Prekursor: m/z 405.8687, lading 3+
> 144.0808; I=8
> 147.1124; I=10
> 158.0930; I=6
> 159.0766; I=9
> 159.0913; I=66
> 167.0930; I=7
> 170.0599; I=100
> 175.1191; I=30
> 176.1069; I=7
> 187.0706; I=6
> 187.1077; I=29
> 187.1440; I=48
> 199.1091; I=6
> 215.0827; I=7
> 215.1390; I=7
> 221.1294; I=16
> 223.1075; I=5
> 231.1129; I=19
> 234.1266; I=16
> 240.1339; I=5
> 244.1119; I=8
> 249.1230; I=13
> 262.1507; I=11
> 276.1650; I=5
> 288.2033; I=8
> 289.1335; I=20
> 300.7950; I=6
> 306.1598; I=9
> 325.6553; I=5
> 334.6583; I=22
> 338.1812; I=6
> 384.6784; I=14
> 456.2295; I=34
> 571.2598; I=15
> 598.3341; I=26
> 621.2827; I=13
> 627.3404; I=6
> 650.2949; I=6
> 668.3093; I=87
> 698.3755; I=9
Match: WFTIPDH[+57.0215]SR
Probability correct: 90%
PTMs: carbamidomethylation on H7; Monoisotopic mass: 1214.5833 Da; Precursor mass error: +0.8 ppm; Cleavages seen: 5 of 8; Precursor neutral mass: 1214.584 Da; Order taken from the database: W1-I4
Labelled peaks:
  668.3093 y5
  159.0913 Imm-W
  187.1440 internal TI-CO
  456.2295 y3
  175.1191 y1
  334.6583 y5^2
  231.1129 internal FT-H2O
  221.1294 internal FT-CO
  571.2598 y4
  249.1230 internal FT
  262.1507 y2
  306.1598 a2
  215.1390 internal TI
  158.0930 y1-NH3
  650.2949 y5-H2O
  325.6553 y5-H2O^2

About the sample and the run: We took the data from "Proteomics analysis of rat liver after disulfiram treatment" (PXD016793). Sample organism: Rattus norvegicus. The sample: strain: Sprague-Dawley; material: liver; treatment: none (standard diet alone); dose: 0 mg/kg body weight; medium: standard diet; time: 12 weeks. Digestion protease: trypsin. Mass spectrometer: Q Exactive. Fragmentation method: HCD.